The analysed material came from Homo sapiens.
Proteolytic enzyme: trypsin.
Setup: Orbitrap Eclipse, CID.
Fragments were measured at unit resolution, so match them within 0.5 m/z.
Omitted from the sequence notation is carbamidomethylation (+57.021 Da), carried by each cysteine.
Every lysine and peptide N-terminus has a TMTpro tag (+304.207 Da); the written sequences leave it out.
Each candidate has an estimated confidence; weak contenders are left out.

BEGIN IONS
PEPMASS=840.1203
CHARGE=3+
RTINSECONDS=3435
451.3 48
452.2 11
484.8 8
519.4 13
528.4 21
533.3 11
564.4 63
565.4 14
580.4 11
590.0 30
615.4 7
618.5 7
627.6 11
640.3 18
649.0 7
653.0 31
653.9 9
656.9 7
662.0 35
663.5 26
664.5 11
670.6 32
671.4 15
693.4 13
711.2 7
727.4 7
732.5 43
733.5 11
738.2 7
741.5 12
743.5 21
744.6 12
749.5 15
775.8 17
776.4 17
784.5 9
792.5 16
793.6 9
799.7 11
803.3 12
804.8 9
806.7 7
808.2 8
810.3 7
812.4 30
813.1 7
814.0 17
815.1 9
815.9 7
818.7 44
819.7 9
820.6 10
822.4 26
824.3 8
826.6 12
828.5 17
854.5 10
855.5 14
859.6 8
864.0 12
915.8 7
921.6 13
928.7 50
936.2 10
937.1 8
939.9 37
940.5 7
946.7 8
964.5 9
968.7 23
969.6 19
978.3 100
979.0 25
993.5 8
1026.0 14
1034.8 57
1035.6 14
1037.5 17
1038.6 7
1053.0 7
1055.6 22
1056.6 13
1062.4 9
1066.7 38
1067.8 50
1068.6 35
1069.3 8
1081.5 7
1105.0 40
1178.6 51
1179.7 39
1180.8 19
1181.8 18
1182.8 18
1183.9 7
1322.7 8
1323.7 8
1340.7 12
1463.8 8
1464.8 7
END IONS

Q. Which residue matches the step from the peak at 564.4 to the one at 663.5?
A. With a residue mass of 99.1, valine (V) matches the gap of 99.1.

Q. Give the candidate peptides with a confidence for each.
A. {"LDHALNSPTSPCEEVIK": "99%"}

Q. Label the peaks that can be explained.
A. 451.3 [y1], 564.4 [y2], 663.5 [y3], 792.5 [y4], 921.6 [y5], 1081.5 [y6], 1178.6 [y7], 590.0 [y7++], 1463.8 [y10], 732.5 [y10++], 993.5 [y15++], 533.3 [b2], 741.5 [b4], 854.5 [b5], 484.8 [b6++], 1055.6 [b7], 528.4 [b7++], 627.6 [b9++], 1340.7 [b10], 670.6 [b10++], 799.7 [b12++], 864.0 [b13++], 928.7 [b14++], 978.3 [b15++], 1034.8 [b16++], 1037.5 [b7-H2O], 618.5 [b9-H2O++], 1322.7 [b10-H2O], 940.5 [a6], 452.2 [y1 isotope], 565.4 [y2 isotope], 664.5 [y3 isotope], 793.6 [y4 isotope], 1056.6 [b7 isotope], 1179.7 [y7 isotope], 1464.8 [y10 isotope]

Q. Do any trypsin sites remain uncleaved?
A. There are none.

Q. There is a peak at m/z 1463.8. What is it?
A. Ion: y10. m/z: 1463.8. Corresponds to the last 10 residues (PTSPCEEVIK), charge 1+.

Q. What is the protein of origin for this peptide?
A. Phytanoyl-CoA hydroxylase-interacting protein-like (PHYHIPL, Q96FC7), residues 6 to 22.